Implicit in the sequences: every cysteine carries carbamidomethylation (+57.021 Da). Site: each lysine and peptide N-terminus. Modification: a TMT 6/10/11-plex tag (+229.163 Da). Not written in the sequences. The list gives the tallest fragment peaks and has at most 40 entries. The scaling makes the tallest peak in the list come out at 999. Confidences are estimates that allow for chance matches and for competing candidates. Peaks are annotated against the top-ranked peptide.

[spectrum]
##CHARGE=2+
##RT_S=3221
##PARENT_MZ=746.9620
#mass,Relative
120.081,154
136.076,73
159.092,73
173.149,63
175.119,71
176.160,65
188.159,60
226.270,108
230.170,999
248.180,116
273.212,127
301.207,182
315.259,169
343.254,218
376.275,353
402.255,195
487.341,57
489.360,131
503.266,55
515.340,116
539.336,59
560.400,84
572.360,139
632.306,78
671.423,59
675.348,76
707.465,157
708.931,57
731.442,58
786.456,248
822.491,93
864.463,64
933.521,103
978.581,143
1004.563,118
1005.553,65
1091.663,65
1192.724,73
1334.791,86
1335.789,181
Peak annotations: {"Imm-F": 120.081, "cleaved tag": 230.170, "a1+": 273.212, "b1+": 301.207, "y1+": 376.275, "b2+": 402.255, "a3+": 487.341, "y2+": 489.360, "b3+": 515.340, "y3+": 560.400, "b4+": 572.360, "b5+": 671.423, "y4+": 707.465, "b6+": 786.456, "y5+": 822.491, "b7+": 933.521, "y7+": 978.581, "b8+": 1004.563, "y8+": 1091.663, "y9+": 1192.724}
Best hit: ATIGVDFALK
Confidence: 99%
Mods: only the fixed ones; Molecular formula: C64[13C]8H119N13[15N]2O18; Monoisotopic mass: 1491.9067 Da; Explained intensity: 67%; Cleavages seen: 9 of 9; Order not shown by the fragments: none

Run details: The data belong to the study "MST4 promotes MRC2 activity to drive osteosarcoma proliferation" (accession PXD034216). Material from Homo sapiens was analysed. Sample details: strain: SaOS-2; material: osteosarcoma cells; tmt mix: MST4 overexpression and empty vector control, three replicates each. Digestion enzyme: trypsin. Fragmentation was carried out by HCD, with Orbitrap Fusion as the instrument.